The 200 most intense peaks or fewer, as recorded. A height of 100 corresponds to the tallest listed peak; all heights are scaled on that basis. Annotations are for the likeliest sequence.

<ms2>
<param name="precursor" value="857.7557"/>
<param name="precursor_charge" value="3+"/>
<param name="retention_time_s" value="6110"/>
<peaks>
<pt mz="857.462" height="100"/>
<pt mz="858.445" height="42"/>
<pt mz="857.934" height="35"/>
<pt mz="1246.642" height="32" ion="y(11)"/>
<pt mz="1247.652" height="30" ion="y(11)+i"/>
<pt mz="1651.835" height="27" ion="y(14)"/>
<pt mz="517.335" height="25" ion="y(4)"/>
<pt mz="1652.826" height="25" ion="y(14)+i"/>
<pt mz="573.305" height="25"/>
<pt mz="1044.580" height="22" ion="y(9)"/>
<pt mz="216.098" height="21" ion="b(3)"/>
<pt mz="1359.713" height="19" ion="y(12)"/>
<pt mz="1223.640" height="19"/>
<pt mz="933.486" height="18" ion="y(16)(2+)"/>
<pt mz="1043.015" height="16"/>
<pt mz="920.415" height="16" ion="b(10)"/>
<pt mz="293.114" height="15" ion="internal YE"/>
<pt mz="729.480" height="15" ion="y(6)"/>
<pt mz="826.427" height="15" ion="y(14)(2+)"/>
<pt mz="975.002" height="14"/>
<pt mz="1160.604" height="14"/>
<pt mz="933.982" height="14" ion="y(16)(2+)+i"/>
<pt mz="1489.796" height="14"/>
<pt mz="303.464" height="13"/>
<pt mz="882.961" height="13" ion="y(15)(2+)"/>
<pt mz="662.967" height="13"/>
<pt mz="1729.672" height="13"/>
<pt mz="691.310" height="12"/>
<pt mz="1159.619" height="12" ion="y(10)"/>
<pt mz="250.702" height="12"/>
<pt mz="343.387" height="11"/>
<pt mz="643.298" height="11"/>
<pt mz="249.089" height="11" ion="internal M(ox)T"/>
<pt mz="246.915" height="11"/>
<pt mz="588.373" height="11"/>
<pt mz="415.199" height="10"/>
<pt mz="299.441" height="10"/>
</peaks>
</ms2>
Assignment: AGSSGQAM(ox)TIYELSDEDALVKLEK (prob. 0.90)
Molecular formula: C109H179N27O42S | Calculated mass: 2570.2422 Da | Mass error: +1.2 ppm | Explained intensity: 45% | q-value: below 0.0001 | Protein: DEAD-box ATP-dependent RNA helicase CshB (cshB, A0ABN3ZFP7) | Organism: Bacillus atrophaeus

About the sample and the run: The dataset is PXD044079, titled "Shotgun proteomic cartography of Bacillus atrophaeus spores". Taxon: Bacillus atrophaeus ATCC 9372. Recorded for this sample: strain: ATCC 9372; material: spores; extract: SDS-PAGE single band, trypsin digest. The digesting enzyme was trypsin. The instrument used was Q Exactive HF.